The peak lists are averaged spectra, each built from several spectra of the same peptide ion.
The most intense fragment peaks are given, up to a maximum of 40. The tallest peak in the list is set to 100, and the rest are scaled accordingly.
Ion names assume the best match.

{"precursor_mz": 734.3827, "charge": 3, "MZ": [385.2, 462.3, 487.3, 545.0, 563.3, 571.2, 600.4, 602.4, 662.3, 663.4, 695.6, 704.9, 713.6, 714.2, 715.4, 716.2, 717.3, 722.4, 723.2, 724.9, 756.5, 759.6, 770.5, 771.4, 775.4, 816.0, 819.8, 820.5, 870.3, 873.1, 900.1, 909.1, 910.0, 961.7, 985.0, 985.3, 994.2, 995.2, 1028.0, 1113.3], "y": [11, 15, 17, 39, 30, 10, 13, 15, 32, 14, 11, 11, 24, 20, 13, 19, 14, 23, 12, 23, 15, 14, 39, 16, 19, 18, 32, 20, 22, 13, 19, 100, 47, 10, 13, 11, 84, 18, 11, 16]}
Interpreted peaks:
385.2 b4
462.3 y4
545.0 y10(2+)
563.3 y5
571.2 b5
602.4 y11(2+)
662.3 y6
663.4 y6 iso1
695.6 y13(2+)
704.9 b13-18(2+)
759.6 y14(2+)
770.5 b14(2+)
775.4 y7
816.0 y15(2+)
819.8 b15(2+)
870.3 b16(2+)
900.1 y16-18(2+)
909.1 y16(2+)
961.7 b18-18(2+)
985.0 y18-18(2+)
994.2 y18(2+)
1028.0 b19(2+)
Sequence: DVGIWLKGEDPSELVTTVDK (0.99)
Elemental formula: C98H157N23O34

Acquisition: The specimen is from Rattus norvegicus. Fragmentation type: CID. Fragment tolerance: 0.5 m/z.